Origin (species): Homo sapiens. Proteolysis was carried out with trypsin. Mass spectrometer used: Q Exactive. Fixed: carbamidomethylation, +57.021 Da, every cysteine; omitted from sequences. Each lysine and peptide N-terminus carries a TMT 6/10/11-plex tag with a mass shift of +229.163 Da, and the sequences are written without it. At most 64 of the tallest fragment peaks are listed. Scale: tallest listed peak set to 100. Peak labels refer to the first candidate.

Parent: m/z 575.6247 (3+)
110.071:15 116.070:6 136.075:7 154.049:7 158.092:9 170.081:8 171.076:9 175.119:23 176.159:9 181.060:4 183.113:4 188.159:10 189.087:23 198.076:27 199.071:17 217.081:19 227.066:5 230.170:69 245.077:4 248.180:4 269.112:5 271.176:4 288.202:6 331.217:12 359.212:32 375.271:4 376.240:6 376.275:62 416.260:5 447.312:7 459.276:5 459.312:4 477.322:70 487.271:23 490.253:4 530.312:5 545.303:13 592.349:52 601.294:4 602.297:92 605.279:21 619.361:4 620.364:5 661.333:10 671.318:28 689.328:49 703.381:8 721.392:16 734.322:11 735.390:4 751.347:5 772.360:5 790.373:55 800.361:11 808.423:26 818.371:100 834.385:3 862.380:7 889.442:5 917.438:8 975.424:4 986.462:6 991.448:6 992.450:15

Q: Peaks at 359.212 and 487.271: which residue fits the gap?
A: Delta = 128.059; match: glutamine (Q) (residue mass 128.059).

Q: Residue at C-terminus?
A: Lysine, i.e. K.

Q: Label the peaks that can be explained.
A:
int. SE-CO 189.09
int. SE-H2O 199.07
int. SE 217.08
int. ED-H2O 227.07
intact tag 230.17
int. ED 245.08
a1 331.22
b1 359.21
y1 376.28
a2 459.28
y2-H2O 459.31
y2 477.32
b2 487.27
y3 592.35
b3 602.30
a4 661.33
b4-H2O 671.32
b4 689.33
y4-H2O 703.38
y4 721.39
a5 790.37
b5-H2O 800.36
y5 808.42
b5 818.37
a6 889.44
b6 917.44
b7-H2O 986.46

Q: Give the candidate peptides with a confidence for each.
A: EQDSEVSEDTK
Probability: 99%

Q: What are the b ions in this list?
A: b1, b2, b3, b4, b5 and b6.

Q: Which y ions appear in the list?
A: y1, y2, y3, y4 and y5.